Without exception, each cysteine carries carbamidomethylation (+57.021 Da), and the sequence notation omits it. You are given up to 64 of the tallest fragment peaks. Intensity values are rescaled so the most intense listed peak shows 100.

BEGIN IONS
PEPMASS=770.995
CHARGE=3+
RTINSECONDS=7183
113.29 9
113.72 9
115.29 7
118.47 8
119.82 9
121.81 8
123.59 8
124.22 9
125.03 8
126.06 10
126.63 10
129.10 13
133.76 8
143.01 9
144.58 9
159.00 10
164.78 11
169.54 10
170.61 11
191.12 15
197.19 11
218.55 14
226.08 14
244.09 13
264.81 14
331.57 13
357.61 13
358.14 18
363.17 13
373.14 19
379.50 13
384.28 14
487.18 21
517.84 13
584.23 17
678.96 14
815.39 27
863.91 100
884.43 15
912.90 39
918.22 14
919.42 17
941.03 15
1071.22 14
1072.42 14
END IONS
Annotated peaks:
129.10,y1-H2O
358.14,b3
373.14,int DQE
487.18,b4
584.23,b5
815.39,y14-H3PO4++
863.91,y15-H3PO4++
912.90,y15++
Suggested sequence: NDQEPPPEVLDFS(ph)DDEKEK - low, 60%
Observed mass: 2309.963 Da

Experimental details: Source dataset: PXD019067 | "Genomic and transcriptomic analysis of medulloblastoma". The sample analysed here came from Mus musculus. The study asks how loss of the nuclear-envelope phosphatase CTDNEP1 drives MYC-amplified medulloblastoma. Label-free phosphoproteomics compared primary cerebellar neural progenitor cells from Ctdnep1 conditional knockout mice with control mice to find candidate CTDNEP1 substrates. The sample: material: cerebellar neural progenitor cells (primary culture); extract: phosphopeptides. The proteins were cleaved with trypsin. MS/MS acquired on LTQ Orbitrap Elite.